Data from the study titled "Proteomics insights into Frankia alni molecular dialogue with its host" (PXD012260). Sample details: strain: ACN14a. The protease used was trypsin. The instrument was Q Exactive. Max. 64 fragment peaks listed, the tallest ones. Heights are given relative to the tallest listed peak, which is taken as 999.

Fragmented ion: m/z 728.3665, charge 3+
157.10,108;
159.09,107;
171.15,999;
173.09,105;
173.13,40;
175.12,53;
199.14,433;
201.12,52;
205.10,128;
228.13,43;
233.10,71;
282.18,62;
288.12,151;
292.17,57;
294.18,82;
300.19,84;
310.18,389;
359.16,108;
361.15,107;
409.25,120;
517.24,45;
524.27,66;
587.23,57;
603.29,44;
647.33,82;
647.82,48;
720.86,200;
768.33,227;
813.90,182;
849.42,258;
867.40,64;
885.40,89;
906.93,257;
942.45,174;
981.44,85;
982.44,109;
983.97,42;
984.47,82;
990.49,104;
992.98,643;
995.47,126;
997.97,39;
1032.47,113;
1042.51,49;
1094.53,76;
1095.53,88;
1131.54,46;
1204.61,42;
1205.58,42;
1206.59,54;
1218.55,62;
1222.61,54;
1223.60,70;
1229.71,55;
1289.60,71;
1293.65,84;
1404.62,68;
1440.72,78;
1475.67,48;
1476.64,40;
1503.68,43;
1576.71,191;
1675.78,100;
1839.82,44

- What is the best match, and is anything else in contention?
  VVTADAWFAARPSGTEDVYK (prob. 0.99)

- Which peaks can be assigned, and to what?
  a2 (171.15) | y18++ (992.98) | b2 (199.14) | y2 (310.18) | y15++ (849.42) | y16++ (906.93) | y13++ (720.86) | y14++ (813.90) | y17++ (942.45) | internal TAD (288.12) | y9 (995.47) | y3 (409.25) | internal TADA (359.16) | W immonium (159.09) | internal TA (173.09) | b3 (300.19) | y12 (1293.65) | y18-NH3++ (984.47) | y12++ (647.33) | y13 (1440.72) | y4 (524.27) | b3-H2O (282.18) | y2-H2O (292.17) | internal PSGTED (587.23) | y11 (1222.61) | y11-NH3 M+1 (1206.59) | internal VT (201.12) | y19++ (1042.51) | y11-NH3++ (603.29) | y11-NH3 (1205.58) | y18-H2O++ (983.97) | y11-H2O (1204.61) | internal VT-CO (173.13)
Likely also present: TMQLNVGGNMDFK (2+, m/z 727.84): b2 (233.10) | y2 (294.18) | b3 (361.15) | y7 (768.33) | y9 (981.44) | y10 (1094.53)